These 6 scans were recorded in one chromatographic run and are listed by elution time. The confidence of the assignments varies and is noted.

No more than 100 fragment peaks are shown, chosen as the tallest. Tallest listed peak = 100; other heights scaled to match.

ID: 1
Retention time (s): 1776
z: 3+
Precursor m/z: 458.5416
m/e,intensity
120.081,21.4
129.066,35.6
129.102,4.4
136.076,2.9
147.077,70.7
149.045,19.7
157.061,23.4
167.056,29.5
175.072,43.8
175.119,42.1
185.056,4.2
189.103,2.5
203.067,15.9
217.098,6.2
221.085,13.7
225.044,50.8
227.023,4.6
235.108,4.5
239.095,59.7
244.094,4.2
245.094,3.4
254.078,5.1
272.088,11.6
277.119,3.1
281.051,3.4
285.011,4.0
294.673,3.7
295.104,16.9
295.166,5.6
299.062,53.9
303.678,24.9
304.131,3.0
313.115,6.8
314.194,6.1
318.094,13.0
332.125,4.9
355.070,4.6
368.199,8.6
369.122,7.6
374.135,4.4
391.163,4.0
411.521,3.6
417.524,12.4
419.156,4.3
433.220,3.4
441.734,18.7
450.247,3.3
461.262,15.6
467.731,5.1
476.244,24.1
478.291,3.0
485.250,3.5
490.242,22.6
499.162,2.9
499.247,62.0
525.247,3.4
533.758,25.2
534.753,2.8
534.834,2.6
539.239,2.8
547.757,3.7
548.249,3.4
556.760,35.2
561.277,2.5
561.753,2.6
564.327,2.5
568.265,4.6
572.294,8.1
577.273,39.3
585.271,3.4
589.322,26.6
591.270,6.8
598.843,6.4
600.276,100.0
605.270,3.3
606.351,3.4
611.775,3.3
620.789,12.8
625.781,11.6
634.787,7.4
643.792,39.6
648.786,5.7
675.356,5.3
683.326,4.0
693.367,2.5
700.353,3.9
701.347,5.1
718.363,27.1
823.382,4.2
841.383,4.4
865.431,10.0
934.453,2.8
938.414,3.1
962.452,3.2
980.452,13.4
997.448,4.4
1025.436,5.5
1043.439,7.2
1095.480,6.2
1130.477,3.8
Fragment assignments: 175.119 = y1; 478.291 = y3; 606.351 = y4; 303.678 = y4^2+; 368.199 = y5^2+; 441.734 = y6^2+; 499.247 = y7^2+; 556.760 = y8^2+; 600.276 = y9^2+; 643.792 = y10^2+; 175.072 = b2; 314.194 = y2-NH3; 461.262 = y3-NH3; 589.322 = y4-NH3; 295.166 = y4-NH3^2+; 718.363 = y5-NH3; 865.431 = y6-NH3; 433.220 = y6-NH3^2+; 980.452 = y7-NH3; 490.242 = y7-H2O^2+; 1095.480 = y8-NH3; 547.757 = y8-H2O^2+; 548.249 = y8-NH3^2+; 591.270 = y9-H2O^2+; 634.787 = y10-H2O^2+; 157.061 = b2-H2O; 244.094 = b3-H2O; 147.077 = a2; 185.056 = internal SD-H2O; 203.067 = internal SD; 277.119 = internal FE; 318.094 = internal SDS(fo); 561.277 = internal EQFR; 120.081 = F immonium
Proposed peptide: SSSDS(fo)FEQFRR
How sure: probable, 90%
Lower-ranked matches: -
Modifications: formylation on S5 | Calculated mass: 1372.6008 Da | From protein: Bromodomain-containing protein 4 (BRD4, O60885) | Protein positions: 1219-1229 | Organism: Homo sapiens

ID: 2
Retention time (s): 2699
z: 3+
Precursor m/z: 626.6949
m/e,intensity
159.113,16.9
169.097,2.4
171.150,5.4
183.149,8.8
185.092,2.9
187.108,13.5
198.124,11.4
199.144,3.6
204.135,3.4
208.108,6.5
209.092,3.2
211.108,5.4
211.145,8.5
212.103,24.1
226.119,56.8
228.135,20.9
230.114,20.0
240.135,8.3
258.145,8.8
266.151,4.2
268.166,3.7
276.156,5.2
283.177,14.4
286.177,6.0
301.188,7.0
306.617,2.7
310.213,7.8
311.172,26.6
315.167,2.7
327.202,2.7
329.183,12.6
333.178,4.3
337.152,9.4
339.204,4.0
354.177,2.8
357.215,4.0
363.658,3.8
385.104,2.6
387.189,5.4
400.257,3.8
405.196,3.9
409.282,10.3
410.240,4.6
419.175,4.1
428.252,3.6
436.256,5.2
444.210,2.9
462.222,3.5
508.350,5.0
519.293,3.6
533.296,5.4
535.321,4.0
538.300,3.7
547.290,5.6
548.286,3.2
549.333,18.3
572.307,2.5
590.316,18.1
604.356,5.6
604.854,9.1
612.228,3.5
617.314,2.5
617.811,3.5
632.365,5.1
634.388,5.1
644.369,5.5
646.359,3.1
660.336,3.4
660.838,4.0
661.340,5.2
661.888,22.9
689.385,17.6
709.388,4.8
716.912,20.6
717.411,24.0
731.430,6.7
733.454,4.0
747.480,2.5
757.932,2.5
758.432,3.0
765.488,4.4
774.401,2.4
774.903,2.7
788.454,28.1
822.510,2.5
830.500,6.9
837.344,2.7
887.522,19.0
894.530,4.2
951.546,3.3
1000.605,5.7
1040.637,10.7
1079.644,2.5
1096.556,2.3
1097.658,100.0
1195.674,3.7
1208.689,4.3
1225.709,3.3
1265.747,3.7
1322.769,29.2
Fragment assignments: 204.135 = y1; 333.178 = y2; 462.222 = y3; 590.316 = y4; 689.385 = y5; 788.454 = y6; 887.522 = y7; 1000.605 = y8; 1097.658 = y9; 549.333 = y9^2+; 1225.709 = y10; 1322.769 = y11; 661.888 = y11^2+; 230.114 = b3; 329.183 = b4; 428.252 = b5; 187.108 = y1-NH3; 315.167 = y2-H2O; 444.210 = y3-H2O; 572.307 = y4-H2O; 1079.644 = y9-H2O; 1208.689 = y10-NH3; 604.356 = y10-H2O^2+; 604.854 = y10-NH3^2+; 716.912 = y12-H2O^2+; 717.411 = y12-NH3^2+; 212.103 = b3-H2O; 311.172 = b4-H2O; 410.240 = b5-H2O; 538.300 = b6-H2O; 301.188 = a4; 400.257 = a5; 171.150 = internal VV-CO; 183.149 = internal PL-CO; 198.124 = internal QP-CO; 199.144 = internal VV; 211.145 = internal PL; 226.119 = internal QP; 228.135 = internal VQ; 240.135 = internal KE-H2O; 258.145 = internal KE; 268.166 = internal SVV-H2O; 286.177 = internal SVV; 310.213 = internal PLV; 327.202 = internal VVQ; 339.204 = internal QPL; 354.177 = internal QPQ; 357.215 = internal VKE; 387.189 = internal KEE; 409.282 = internal PLVV; 436.256 = internal PQPL; 508.350 = internal PLVVV
Proposed peptide: AASVVQPQPLVVVKEEK(cam)
How sure: favoured, 65%
Lower-ranked matches: -

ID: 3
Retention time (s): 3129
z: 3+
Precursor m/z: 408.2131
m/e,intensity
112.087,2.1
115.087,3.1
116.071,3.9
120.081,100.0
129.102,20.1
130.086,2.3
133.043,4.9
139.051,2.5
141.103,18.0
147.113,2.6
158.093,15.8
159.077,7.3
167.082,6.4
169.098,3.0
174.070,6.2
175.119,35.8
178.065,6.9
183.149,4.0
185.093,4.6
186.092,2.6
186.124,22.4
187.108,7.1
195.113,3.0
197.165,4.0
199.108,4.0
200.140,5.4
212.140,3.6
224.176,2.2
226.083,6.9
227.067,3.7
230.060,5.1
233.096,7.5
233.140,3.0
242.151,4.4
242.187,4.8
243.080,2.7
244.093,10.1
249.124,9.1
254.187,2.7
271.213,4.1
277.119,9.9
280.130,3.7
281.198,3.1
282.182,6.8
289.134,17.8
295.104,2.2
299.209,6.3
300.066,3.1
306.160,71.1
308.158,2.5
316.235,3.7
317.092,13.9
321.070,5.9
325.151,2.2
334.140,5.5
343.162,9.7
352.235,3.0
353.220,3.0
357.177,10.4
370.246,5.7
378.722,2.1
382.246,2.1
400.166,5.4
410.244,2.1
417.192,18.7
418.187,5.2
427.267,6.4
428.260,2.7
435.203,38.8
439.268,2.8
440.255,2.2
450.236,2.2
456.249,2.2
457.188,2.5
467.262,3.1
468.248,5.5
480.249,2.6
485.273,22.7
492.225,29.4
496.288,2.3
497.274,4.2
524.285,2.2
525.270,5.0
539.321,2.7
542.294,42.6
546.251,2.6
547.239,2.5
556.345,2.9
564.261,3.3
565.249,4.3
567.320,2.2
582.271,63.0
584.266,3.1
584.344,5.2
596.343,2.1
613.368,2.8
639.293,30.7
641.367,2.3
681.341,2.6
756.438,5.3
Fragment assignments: 175.119 = y1; 306.160 = y2; 435.203 = y3; 582.271 = y4; 681.341 = y5; 186.124 = b1; 299.209 = b2; 427.267 = b3; 542.294 = b4; 641.367 = b5; 158.093 = y1-NH3; 289.134 = y2-NH3; 417.192 = y3-H2O; 564.261 = y4-H2O; 565.249 = y4-NH3; 281.198 = b2-H2O; 282.182 = b2-NH3; 141.103 = b2-H2O^2+; 410.244 = b3-NH3; 524.285 = b4-H2O; 525.270 = b4-NH3; 450.236 = b7-H2O^2+; 271.213 = a2; 613.368 = a5; 242.151 = internal LQ; 244.093 = internal QD; 249.124 = internal FE-CO; 277.119 = internal FE; 343.162 = internal QDV; 357.177 = internal LQD; 456.249 = internal LQDV; 112.087 = R-NH3 immonium; 120.081 = F immonium
Proposed peptide: (cam)-KLQDVFEMR
How sure: favoured, 70%
Lower-ranked matches: K(cam)LQDVFEMR - outside chance, 15%
Too few site-determining ions to place the modification firmly.

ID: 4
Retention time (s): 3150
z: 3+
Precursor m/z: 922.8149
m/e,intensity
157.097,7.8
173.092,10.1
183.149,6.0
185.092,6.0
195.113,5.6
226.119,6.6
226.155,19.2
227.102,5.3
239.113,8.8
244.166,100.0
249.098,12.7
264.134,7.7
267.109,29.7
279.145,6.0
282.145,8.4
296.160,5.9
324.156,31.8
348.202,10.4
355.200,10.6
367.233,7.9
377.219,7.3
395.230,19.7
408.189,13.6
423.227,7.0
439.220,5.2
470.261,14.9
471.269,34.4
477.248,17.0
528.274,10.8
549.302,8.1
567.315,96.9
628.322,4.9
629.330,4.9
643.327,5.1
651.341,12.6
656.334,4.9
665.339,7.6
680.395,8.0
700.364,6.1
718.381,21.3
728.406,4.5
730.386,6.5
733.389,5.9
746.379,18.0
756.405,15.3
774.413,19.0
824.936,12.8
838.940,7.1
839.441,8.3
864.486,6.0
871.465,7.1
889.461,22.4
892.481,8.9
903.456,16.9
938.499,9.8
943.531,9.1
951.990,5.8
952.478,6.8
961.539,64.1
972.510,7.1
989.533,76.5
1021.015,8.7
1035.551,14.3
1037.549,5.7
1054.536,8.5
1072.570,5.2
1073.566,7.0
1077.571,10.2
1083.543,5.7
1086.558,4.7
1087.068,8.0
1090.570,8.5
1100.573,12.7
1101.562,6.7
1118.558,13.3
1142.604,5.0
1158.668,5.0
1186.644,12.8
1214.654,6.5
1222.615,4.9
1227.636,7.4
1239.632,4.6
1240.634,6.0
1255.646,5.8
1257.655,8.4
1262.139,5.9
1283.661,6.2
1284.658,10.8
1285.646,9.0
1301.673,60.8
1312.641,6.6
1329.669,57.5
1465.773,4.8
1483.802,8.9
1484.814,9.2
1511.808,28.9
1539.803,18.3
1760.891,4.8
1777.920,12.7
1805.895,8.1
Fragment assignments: none made
Proposed peptide: no confident match

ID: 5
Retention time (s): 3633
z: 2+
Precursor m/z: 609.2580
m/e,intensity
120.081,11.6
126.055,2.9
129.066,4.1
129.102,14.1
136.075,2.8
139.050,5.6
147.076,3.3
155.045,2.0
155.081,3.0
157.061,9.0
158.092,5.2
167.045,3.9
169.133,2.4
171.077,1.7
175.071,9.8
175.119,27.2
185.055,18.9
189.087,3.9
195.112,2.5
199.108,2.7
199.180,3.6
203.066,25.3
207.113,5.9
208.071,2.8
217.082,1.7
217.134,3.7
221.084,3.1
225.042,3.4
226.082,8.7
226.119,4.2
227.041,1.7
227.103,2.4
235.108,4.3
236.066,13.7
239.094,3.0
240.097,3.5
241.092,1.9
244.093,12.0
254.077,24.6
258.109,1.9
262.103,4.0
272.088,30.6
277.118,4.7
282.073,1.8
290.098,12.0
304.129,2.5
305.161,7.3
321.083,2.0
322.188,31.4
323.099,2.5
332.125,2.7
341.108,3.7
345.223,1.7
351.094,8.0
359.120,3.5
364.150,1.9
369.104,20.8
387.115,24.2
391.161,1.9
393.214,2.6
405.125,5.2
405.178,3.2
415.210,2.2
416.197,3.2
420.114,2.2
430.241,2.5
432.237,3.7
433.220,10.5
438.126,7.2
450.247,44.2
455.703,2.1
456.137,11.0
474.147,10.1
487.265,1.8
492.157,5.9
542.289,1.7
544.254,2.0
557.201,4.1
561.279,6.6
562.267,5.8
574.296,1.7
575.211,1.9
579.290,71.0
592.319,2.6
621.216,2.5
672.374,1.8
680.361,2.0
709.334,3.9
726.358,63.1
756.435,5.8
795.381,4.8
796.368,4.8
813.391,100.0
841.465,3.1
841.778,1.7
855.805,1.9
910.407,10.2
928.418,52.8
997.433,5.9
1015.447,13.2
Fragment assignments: 175.119 = y1; 322.188 = y2; 450.247 = y3; 579.290 = y4; 726.358 = y5; 813.391 = y6; 928.418 = y7; 1015.447 = y8; 203.066 = b2; 290.098 = b3; 405.125 = b4; 492.157 = b5; 158.092 = y1-NH3; 305.161 = y2-NH3; 432.237 = y3-H2O; 433.220 = y3-NH3; 561.279 = y4-H2O; 562.267 = y4-NH3; 709.334 = y5-NH3; 795.381 = y6-H2O; 796.368 = y6-NH3; 910.407 = y7-H2O; 455.703 = y7-H2O^2+; 997.433 = y8-H2O; 185.055 = b2-H2O; 272.088 = b3-H2O; 387.115 = b4-H2O; 474.147 = b5-H2O; 621.216 = b6-H2O; 175.071 = a2; 262.103 = a3; 207.113 = internal SF-CO; 235.108 = internal SF; 240.097 = internal EQ-H2O; 258.109 = internal EQ; 277.118 = internal FE; 364.150 = internal SFE; 405.178 = internal FEQ; 120.081 = F immonium
Proposed peptide: (fo)-SSSDSFEQFR
How sure: probable, 85%
Lower-ranked matches: -
Modifications: formylation on the N-terminus | Calculated mass: 1216.4996 Da | From protein: Bromodomain-containing protein 4 (BRD4, O60885) | Protein positions: 1219-1228 | Organism: Homo sapiens

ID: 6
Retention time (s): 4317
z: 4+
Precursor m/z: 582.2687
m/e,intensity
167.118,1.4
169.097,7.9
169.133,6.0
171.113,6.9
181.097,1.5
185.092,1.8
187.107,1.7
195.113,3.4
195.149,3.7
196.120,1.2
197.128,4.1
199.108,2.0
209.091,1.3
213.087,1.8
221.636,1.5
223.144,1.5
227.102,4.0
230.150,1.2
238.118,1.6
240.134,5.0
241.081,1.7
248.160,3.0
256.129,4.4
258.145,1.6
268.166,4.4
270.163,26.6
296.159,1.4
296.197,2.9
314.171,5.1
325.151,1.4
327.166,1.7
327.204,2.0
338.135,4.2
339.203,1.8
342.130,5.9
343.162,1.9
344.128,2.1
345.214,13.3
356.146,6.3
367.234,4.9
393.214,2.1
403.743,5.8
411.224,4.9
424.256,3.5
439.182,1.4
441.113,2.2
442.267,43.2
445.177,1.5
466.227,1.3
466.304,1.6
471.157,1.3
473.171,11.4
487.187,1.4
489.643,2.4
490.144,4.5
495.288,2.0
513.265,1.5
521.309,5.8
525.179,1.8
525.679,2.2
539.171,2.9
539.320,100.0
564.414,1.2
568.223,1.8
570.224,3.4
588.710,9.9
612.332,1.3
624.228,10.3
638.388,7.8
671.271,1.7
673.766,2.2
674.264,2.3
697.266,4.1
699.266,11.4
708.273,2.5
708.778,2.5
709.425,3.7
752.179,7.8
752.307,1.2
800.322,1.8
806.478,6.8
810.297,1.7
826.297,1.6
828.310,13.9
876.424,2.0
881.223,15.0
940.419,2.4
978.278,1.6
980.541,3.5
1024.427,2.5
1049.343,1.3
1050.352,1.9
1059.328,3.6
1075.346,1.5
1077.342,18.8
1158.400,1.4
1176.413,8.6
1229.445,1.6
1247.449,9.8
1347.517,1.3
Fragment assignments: 248.160 = y2; 345.214 = y3; 442.267 = y4; 221.636 = y4^2+; 539.320 = y5; 270.163 = y5^2+; 638.388 = y6; 709.425 = y7; 806.478 = y8; 403.743 = y8^2+; 980.541 = y10; 344.128 = b3; 473.171 = b4; 570.224 = b5; 699.266 = b6; 881.223 = b7; 978.278 = b8; 1077.342 = b9; 1176.413 = b10; 1247.449 = b11; 230.150 = y2-H2O; 327.204 = y3-H2O; 424.256 = y4-H2O; 521.309 = y5-H2O; 1059.328 = b9-H2O; 1158.400 = b10-H2O; 1229.445 = b11-H2O; 445.177 = a4; 671.271 = a6; 1049.343 = a9; 167.118 = internal PP-CO; 169.097 = internal PA; 169.133 = internal PV-CO; 171.113 = internal VA; 181.097 = internal PT-H2O; 185.092 = internal SP; 187.107 = internal VS; 195.113 = internal PP; 197.128 = internal PV; 199.108 = internal PT; 209.091 = internal EP-H2O; 213.087 = internal PD; 227.102 = internal EP; 238.118 = internal SPA-H2O; 240.134 = internal AVS-H2O; 256.129 = internal SPA; 258.145 = internal AVS; 268.166 = internal PAV; 296.159 = internal PPT; 296.197 = internal PVV; 338.135 = internal EPE-H2O; 342.130 = internal PDE; 343.162 = internal SSPA; 356.146 = internal EPE; 367.234 = internal PVVA; 393.214 = internal PPPT; 439.182 = internal PDEP; 466.304 = internal PVVAV; 568.223 = internal PDEPE
Proposed peptide: MPDEPEEPVVAVSSPAVPPPTK plus an iron(III) ion in place of three protons (+52.911 Da), site not determined
How sure: probable, 85%
Lower-ranked matches: -
From protein: Bromodomain-containing protein 4 (BRD4, O60885) | Protein positions: 457-478 | Organism: Homo sapiens

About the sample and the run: The sample was taken from Homo sapiens. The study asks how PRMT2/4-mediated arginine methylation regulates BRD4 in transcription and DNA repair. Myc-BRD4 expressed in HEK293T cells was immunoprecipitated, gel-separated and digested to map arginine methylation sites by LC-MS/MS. Sample details: strain: HEK293T; material: Myc-BRD4 immunoprecipitate gel band; genotype: overexpression of Myc-BRD4. Proteins were proteolysed with trypsin. Data were collected with HCD fragmentation on Orbitrap Fusion Lumos.